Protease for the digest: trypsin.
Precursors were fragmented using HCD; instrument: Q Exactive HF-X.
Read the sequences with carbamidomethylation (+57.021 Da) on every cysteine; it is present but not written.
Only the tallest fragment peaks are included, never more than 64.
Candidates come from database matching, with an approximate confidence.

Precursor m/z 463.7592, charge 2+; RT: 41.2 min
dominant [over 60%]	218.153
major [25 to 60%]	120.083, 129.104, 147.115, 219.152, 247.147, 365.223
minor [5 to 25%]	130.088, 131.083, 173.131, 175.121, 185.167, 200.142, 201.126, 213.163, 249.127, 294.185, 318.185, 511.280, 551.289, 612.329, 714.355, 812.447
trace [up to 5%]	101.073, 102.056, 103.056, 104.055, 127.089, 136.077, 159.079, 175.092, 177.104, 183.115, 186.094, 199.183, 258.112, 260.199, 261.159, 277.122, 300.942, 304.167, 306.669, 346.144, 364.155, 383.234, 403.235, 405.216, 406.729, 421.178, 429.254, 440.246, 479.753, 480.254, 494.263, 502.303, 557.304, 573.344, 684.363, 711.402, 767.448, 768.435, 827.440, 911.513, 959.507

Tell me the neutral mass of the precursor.
925.504 Da = 2 × (m/z − 1.00728).

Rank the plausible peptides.
VLYGAEFK
Confidence in the match: firm, 99%

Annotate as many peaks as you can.
102.056 is E immonium, 120.083 is F immonium, 129.104 is y1-H2O, 130.088 is y1-NH3, 136.077 is Y immonium, 147.115 is y1, 185.167 is a2, 213.163 is b2, 258.112 is internal-GAE, 294.185 is y2, 405.216 is y3-H2O, 421.178 is internal-YGAE, 494.263 is y4, 551.289 is y5, 714.355 is y6, 827.440 is y7

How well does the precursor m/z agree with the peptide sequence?
Computed m/z 463.7527, giving +13.9 ppm error.